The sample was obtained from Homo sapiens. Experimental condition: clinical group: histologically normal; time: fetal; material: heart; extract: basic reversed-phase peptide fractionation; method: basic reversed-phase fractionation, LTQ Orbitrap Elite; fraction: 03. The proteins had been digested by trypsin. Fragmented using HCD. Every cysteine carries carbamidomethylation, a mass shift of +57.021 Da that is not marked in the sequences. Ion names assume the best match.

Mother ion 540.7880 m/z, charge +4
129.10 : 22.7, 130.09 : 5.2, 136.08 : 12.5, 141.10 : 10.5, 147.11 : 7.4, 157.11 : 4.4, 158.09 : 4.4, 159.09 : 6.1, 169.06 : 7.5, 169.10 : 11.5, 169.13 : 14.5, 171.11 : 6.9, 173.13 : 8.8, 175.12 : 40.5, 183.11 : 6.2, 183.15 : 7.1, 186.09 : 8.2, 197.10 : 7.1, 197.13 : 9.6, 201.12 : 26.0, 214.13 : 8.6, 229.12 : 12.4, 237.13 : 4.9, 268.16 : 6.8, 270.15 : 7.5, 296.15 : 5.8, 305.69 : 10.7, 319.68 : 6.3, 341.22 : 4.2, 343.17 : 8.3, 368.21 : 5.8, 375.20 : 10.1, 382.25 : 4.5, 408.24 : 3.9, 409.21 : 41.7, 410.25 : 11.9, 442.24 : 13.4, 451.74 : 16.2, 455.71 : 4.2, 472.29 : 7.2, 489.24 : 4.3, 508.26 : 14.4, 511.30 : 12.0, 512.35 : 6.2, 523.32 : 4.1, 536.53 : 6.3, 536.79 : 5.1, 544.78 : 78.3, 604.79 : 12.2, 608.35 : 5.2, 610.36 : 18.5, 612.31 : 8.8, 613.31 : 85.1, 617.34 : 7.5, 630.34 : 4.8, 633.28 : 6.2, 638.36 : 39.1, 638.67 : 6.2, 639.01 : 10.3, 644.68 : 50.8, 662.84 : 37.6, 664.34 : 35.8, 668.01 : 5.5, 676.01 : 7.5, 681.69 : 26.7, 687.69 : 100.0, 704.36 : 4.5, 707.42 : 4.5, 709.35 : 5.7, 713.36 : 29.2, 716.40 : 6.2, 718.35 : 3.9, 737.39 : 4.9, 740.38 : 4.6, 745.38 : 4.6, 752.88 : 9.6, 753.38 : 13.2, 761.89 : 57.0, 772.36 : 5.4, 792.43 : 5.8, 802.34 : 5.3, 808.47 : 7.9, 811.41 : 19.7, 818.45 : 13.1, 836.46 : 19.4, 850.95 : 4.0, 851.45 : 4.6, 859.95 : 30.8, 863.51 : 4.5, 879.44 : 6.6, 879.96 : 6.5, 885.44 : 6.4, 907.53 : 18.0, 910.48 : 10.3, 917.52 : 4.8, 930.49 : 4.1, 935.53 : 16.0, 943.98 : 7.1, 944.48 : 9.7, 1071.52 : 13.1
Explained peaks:
y_1-H2O+: 157.11
y_1-NH3+: 158.09
W immonium: 159.09
int(PV-CO): 169.13
y_1+: 175.12
int(PV): 197.13
a_2+: 201.12
int(GR): 214.13
b_2+: 229.12
int(VH): 237.13
b_5++: 270.15
b_6++: 319.68
int(EGR): 343.17
b_7++: 368.21
y_3+: 375.20
y_9+++: 409.21
int(GRPV): 410.25
b_4+: 442.24
y_7++: 451.74
y_12+++: 508.26
p-NH3++++: 536.53
p-NH3++++ 13C: 536.79
y_8++: 544.78
y_9-NH3++: 604.79
a_6+: 610.36
y_9++: 613.31
y_5+: 633.28
b_6+: 638.36
y_16+++: 644.68
y_10++: 662.84
y_17+++: 687.69
y_11-H2O++: 704.36
y_11++: 713.36
y_12-H2O++: 752.88
y_12-NH3++: 753.38
y_12++: 761.89
y_6-NH3+: 772.36
a_8+: 808.47
b_8-H2O+: 818.45
b_8+: 836.46
y_14-H2O++: 850.95
y_14-H2O++ 13C: 851.45
y_14++: 859.95
y_7-NH3+: 885.44
a_9+: 907.53
b_9-H2O+: 917.52
b_9+: 935.53
y_8-NH3+: 1071.52
Match: VEGRPVPTVHWLREEAER
Probability correct: 99%
Modifications: none
Formula: C95H150N30O28
Calculated mass: 2159.1236 Da
Bond coverage: 13 of 17
Species: Homo sapiens
Order taken from the database: G3-R4, L12-R13, A16-E17